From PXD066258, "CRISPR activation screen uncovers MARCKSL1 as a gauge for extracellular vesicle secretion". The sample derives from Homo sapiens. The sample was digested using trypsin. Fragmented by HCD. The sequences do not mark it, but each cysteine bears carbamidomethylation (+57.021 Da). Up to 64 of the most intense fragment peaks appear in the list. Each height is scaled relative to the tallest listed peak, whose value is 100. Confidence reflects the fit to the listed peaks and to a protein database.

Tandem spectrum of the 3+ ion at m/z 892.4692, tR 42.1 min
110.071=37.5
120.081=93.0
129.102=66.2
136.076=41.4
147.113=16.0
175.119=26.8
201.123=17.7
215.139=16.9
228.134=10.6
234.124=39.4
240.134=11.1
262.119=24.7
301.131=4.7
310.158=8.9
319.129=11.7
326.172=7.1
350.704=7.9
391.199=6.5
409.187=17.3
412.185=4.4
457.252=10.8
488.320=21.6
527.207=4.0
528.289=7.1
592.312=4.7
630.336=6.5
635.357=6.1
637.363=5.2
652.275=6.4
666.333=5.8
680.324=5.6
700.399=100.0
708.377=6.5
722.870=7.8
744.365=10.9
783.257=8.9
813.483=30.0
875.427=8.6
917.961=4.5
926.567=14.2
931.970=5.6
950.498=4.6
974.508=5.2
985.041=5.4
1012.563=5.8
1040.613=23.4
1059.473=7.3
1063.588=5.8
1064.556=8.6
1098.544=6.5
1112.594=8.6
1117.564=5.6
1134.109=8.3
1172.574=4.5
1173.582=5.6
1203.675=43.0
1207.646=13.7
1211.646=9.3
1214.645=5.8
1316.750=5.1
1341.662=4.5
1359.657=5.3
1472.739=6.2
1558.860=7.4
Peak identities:
110.071 → imm(H)
120.081 → imm(F)
136.076 → imm(Y)
175.119 → y1
201.123 → internal LS
228.134 → internal NL
234.124 → a2
262.119 → b2
326.172 → internal LPD
350.704 → y6(2+)
391.199 → internal IYN
409.187 → b3
488.320 → y4
652.275 → b5
680.324 → b12(2+)
700.399 → y6
813.483 → y7
875.427 → b15(2+)
926.567 → y8
931.970 → b16(2+)
1012.563 → y18(2+)
1040.613 → y9
1134.109 → y20(2+)
1203.675 → y10
1207.646 → b21(2+)
1316.750 → y11
1359.657 → b12
1472.739 → b13
1558.860 → y14
Peptide: NFFNELSHKGNAIYNLLPDIISR
Estimated confidence: 0.99
Mods: none; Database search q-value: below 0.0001; Protein match: Condensin complex subunit 1 (NCAPD2, Q15021); Taxon: Homo sapiens; Measured neutral mass: 2674.386 Da; Residues whose order the peaks leave open: N1-F2, N4-E5, L6-K9, G10-A12, P18-D19